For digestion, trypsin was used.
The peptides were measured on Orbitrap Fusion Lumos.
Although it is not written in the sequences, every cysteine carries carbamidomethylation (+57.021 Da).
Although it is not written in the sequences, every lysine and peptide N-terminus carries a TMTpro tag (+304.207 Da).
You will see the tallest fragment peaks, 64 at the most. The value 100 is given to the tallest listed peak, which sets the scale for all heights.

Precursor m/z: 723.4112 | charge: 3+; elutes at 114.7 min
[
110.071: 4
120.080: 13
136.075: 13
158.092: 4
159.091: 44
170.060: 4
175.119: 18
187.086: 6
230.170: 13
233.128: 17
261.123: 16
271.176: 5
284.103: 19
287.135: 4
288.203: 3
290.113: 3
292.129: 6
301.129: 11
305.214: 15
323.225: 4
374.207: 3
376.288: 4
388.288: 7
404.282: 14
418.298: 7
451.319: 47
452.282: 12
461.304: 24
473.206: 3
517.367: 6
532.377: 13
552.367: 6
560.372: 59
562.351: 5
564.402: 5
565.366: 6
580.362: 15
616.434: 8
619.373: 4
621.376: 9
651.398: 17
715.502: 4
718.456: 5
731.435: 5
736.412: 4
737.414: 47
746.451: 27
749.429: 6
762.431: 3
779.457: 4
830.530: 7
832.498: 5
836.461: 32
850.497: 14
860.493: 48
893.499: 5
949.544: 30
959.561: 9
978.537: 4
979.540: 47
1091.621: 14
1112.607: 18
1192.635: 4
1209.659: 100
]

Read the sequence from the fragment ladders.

In neutral form, the 3+ precursor at m/z 723.4112 has a mass of 2167.212 Da.

y ions, from the C-terminus, starting at water plus a proton (19.018):
y1 175.119: +156.101 = R
y2 288.203: +113.084 = L/I
y 621.376: +333.173 = a stretch of undetermined residues
y 749.429: +128.053 = Q
y 836.461: +87.032 = S
y 949.544: +113.083 = L/I
y 1112.607: +163.063 = Y
y 1209.659: +97.052 = P
From the last y ion up to MH+: 958.56 = a stretch of undetermined residues

b ions: N-terminus first, starting mass one proton (1.007):
b1 404.282: +403.275 = V with the terminal +304.21
b2 461.304: +57.022 = G
b3 560.372: +99.068 = V
b4 746.451: +186.079 = W
b5 860.493: +114.042 = N
b6 959.561: +99.068 = V

Partial sequence: VGVWNVPYLSQ[333.173 Da]LR. L = Leu or Ile.

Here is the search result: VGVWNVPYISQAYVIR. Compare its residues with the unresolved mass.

- AYV: calculated 333.169, observed 333.173
Peptide mass: 2167.211 Da (calculated).

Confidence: 99%
Fragment annotation: 136.075 = Imm-Y, 158.092 = y1-NH3, 159.091 = Imm-W, 175.119 = y1, 233.128 = int(PY-CO), 261.123 = int(PY), 271.176 = y2-NH3, 287.135 = int(SQA), 288.203 = y2, 301.129 = int(WN), 305.214 = whole tag, 374.207 = int(PYI), 376.288 = a1, 404.282 = b1, 461.304 = b2, 532.377 = a3, 560.372 = b3, 621.376 = y5, 718.456 = a4, 746.451 = b4, 749.429 = y6, 832.498 = a5, 836.461 = y7, 860.493 = b5, 949.544 = y8, 959.561 = b6, 1112.607 = y9, 1192.635 = y10-NH3, 1209.659 = y10
Further peaks fit a co-eluting peptide: FLGDIEIWNQAEK, 3+, precursor 724.40. Ions: 451.319 = y1, 565.366 = b2, 580.362 = y2, 651.398 = y3, 737.414 = b4, 779.457 = y4, 850.497 = b5, 893.499 = y5, 979.540 = b6